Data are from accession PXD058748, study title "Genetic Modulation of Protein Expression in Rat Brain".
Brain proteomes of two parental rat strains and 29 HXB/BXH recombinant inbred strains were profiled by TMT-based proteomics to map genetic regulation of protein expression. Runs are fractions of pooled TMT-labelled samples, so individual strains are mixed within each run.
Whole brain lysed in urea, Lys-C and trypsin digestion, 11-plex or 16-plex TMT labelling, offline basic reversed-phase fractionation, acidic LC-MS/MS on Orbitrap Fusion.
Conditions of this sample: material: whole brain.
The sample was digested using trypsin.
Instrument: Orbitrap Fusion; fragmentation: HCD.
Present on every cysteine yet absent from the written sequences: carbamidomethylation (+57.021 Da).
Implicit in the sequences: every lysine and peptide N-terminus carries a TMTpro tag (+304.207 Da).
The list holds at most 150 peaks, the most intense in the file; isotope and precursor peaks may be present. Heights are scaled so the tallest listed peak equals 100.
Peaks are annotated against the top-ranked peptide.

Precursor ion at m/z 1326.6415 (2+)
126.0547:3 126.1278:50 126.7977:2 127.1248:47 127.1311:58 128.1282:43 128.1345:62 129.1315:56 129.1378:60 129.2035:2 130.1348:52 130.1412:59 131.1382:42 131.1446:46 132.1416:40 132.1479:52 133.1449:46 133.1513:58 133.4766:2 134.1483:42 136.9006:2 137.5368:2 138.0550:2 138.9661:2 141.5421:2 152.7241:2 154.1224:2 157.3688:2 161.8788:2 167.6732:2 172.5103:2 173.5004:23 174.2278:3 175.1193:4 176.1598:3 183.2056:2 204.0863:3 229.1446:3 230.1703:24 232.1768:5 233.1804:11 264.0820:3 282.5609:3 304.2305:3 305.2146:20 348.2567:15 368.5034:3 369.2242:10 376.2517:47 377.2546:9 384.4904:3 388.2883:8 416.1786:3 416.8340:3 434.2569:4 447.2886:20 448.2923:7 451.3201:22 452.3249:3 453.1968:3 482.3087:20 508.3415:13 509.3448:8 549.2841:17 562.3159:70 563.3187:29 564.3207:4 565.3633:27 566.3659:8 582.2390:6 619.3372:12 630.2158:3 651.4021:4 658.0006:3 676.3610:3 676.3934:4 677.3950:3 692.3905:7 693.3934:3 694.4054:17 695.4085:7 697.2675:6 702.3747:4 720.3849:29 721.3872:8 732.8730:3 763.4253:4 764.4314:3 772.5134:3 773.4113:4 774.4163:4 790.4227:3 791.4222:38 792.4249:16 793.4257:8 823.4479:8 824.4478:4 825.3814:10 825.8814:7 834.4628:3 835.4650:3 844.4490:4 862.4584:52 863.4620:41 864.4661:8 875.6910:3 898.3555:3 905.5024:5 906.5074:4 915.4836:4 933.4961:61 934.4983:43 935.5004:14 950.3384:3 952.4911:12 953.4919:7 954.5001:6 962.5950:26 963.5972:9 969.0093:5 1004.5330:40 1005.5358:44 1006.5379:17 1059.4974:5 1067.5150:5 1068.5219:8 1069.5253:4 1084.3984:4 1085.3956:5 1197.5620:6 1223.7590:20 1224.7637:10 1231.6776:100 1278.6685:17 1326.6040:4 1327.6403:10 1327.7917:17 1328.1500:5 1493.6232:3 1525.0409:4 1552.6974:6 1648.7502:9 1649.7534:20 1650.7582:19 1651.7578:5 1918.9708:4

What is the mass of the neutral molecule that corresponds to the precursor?
The value is 2651.268 Da, the product of (m/z − 1.00728) and 2.

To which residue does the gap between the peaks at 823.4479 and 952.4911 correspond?
The match is glutamate (E): gap 129.0432, residue mass 129.0426.

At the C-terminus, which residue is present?
Lysine [K].

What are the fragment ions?
- y1 +K, 451.3201
- y2 +G, 508.3415
- y3 +G, 565.3633
- y4 +E, 694.4054
- y5 +E, 823.4479
- y6 +E, 952.4911
- y7 +D, 1067.5150
- y12, 1648.7502
- b1 +A, 376.2517
- b2 +A, 447.2886
- b3 +D, 562.3159
- b4 +G, 619.3372
- b5 +T, 720.3849
- b6 +A, 791.4222
- b7 +A, 862.4584
- b8 +A, 933.4961
- b9 +A, 1004.5330
- y4-H2O, 676.3934
- b5-H2O, 702.3747
- b6-H2O, 773.4113
- b7-H2O, 844.4490
- b8-H2O, 915.4836
- a1, 348.2567
- a5, 692.3905
- a6, 763.4253
- a7, 834.4628
- a8, 905.5024
- int. PPEE, 453.1968
- int. PPEEE, 582.2390
- int. PPEEED, 697.2675
- whole tag, 305.2146
- reporter ion, 126.1278
- reporter ion, 127.1248
- reporter ion, 127.1311
- reporter ion, 128.1282
- reporter ion, 128.1345
- reporter ion, 129.1315
- reporter ion, 129.1378
- reporter ion, 130.1348
- reporter ion, 130.1412
- reporter ion, 131.1382
- reporter ion, 131.1446
- reporter ion, 132.1416
- reporter ion, 132.1479
- reporter ion, 133.1449
- reporter ion, 133.1513
- reporter ion, 134.1483
- b1 isotope, 377.2546
- b2 isotope, 448.2923
- y1 isotope, 452.3249
- y2 isotope, 509.3448
- b3 isotope, 563.3187
- b3 2nd isotope, 564.3207
- y3 isotope, 566.3659
- y4-H2O isotope, 677.3950
- a5 isotope, 693.3934
- y4 isotope, 695.4085
- b5 isotope, 721.3872
- a6 isotope, 764.4314
- b6-H2O isotope, 774.4163
- b6 isotope, 792.4249
- b6 2nd isotope, 793.4257
- y5 isotope, 824.4478
- a7 isotope, 835.4650
- b7 isotope, 863.4620
- b7 2nd isotope, 864.4661
- a8 isotope, 906.5074
- b8 isotope, 934.4983
- b8 2nd isotope, 935.5004
- y6 isotope, 953.4919
- y6 2nd isotope, 954.5001
- b9 isotope, 1005.5358
- b9 2nd isotope, 1006.5379

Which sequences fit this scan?
AADGTAAAAPPEEEDEEEGGK
Probability correct: 0.99